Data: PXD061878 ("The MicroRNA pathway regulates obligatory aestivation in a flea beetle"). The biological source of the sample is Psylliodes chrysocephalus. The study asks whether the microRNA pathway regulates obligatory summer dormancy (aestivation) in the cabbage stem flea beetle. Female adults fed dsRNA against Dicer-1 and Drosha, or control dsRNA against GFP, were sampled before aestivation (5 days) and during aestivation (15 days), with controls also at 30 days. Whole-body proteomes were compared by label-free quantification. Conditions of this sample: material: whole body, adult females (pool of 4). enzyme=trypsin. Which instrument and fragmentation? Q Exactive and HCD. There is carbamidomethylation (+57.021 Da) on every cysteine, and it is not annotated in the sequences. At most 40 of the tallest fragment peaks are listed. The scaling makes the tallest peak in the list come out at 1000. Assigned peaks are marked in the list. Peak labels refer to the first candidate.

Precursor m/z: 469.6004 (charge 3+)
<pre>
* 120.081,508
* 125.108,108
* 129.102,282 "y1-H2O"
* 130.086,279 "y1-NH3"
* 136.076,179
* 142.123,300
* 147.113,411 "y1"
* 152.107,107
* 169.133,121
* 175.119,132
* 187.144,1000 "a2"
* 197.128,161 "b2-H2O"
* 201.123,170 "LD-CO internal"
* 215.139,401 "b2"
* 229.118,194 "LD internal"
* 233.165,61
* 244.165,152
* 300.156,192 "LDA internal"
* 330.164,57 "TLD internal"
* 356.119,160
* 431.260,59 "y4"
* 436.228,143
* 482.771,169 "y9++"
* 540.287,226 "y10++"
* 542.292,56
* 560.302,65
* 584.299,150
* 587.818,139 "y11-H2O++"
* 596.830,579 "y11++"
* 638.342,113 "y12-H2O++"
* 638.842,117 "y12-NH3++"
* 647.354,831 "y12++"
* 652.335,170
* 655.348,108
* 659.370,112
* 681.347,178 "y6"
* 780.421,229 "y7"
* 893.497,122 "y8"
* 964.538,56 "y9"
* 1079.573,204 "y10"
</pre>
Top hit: LTLDALVVENGLK + a sodium ion in place of a proton (+21.982 Da) (site open), 90%
Precursor neutral mass: 1405.779 Da